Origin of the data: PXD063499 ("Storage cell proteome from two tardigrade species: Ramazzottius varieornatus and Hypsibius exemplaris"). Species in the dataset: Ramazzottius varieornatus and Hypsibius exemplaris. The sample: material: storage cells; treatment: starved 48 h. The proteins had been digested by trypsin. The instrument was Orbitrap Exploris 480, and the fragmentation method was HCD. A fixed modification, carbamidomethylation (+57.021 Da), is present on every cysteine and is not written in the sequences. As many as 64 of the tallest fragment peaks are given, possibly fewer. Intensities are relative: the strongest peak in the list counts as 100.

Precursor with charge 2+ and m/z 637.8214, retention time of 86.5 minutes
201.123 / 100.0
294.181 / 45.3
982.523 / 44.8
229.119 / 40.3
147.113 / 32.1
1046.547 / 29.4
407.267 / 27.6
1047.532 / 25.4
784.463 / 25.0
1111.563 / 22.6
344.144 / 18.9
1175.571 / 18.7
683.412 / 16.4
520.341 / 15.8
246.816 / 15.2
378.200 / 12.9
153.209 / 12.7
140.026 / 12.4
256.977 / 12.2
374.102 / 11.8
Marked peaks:
ion	m/z
y1	147.113
y2	294.181
y3	407.267
y4	520.341
y5	683.412
y6	784.463
y9	1175.571
b2	229.119
b3	344.144
y8-64	982.523
y9-64	1111.563
a2	201.123
TYL internal	378.200
Ranked matches: {"VEDM[+15.9949]TYLIFK": "99%"}
Modifications: oxidation on M4
Formula: C59H91N11O18S
Calculated monoisotopic mass: 1273.6264 Da
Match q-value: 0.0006
From protein: Uncharacterized protein (BV898_14744, A0A9X6NAV9)
Position in protein: 275-284
Taxon: Hypsibius exemplaris
Measured neutral mass: 1273.628 Da
Order taken from the database: none